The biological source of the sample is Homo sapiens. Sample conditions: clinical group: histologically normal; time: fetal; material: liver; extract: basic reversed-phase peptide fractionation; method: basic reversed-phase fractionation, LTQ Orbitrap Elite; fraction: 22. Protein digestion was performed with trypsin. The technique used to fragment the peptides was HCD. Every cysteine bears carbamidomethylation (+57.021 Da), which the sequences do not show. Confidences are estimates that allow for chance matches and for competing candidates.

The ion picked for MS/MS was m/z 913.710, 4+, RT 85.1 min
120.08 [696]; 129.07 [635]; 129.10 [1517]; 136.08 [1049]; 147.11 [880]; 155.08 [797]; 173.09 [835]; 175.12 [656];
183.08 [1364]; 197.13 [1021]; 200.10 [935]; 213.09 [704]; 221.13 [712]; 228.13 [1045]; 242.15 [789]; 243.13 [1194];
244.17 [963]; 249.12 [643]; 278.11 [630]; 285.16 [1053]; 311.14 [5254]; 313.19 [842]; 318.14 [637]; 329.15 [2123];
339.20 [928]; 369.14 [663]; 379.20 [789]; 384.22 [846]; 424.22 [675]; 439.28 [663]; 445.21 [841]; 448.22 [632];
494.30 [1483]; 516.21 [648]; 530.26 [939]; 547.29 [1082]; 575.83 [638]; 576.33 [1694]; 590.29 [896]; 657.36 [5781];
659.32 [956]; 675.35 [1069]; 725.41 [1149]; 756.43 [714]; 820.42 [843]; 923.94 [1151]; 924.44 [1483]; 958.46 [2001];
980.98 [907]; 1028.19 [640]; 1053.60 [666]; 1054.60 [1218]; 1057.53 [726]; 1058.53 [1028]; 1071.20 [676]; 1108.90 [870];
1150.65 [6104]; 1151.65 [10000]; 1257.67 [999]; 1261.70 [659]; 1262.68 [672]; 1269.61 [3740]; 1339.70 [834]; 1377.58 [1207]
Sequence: EAQLEEQFYLQALKLPNQTHPDVPVGDESQAR via the M+1 peak (50%)
Observed mass: 3650.811 Da (M+1 peak)
Peak identities:
175.12	y1
590.29	y5
958.46	y9
1057.53	y10
1269.61	y12
923.94	y17 2+
329.15	b3
183.08	b2-H2O
311.14	b3-H2O
424.22	b4-H2O
173.09	a2
313.19	int AQL
120.08	immonium F
136.08	immonium Y
924.44	y17 2+ iso1